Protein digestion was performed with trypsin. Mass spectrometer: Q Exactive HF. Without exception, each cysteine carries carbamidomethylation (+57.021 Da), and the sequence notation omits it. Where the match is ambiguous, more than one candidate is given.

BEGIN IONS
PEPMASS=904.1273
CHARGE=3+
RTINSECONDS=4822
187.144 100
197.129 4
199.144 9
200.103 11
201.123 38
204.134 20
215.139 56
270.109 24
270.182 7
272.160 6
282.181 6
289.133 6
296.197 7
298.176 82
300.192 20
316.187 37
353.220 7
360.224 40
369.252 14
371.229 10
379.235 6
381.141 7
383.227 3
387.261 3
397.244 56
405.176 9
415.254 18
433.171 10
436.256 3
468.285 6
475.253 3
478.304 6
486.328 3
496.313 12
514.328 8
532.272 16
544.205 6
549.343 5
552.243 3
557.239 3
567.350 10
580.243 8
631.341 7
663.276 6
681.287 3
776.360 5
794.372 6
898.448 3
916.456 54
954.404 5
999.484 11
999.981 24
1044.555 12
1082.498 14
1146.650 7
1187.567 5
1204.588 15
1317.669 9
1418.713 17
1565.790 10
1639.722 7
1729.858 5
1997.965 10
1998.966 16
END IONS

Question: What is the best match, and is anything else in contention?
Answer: TLTVVAQPGDYFTLCKPGMVGDGVGK
Confidence in the match: very high
Other possibilities: none found

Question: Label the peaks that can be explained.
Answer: 187.144 = a2, 197.129 = b2-H2O, 199.144 = VV internal, 200.103 = AQ internal, 201.123 = TV internal, 204.134 = y2, 215.139 = b2, 270.109 = PGD internal, 270.182 = VVA internal, 282.181 = TVV-H2O internal, 289.133 = CK internal, 298.176 = b3-H2O, 300.192 = TVV internal, 316.187 = b3, 360.224 = y4, 371.229 = TVVA internal, 387.261 = a4, 397.244 = b4-H2O, 415.254 = b4, 433.171 = PGDY internal, 475.253 = y5, 486.328 = a5, 496.313 = b5-H2O, 514.328 = b5, 532.272 = y6, 557.239 = PGMVGD internal, 567.350 = b6-H2O, 580.243 = PGDYF internal, 631.341 = y7, 681.287 = PGDYFT internal, 898.448 = precursor-NH3+++, 916.456 = y10, 999.484 = y19++, 999.981 = y19++ M+1, 1044.555 = y11, 1187.567 = y12-NH3, 1204.588 = y12, 1317.669 = y13, 1418.713 = y14, 1565.790 = y15, 1997.965 = y19, 1998.966 = y19 M+1

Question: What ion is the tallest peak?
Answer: The ion a2 gives the peak at m/z 187.144; it corresponds to the first 2 residues (TL), charge 1+, minus CO.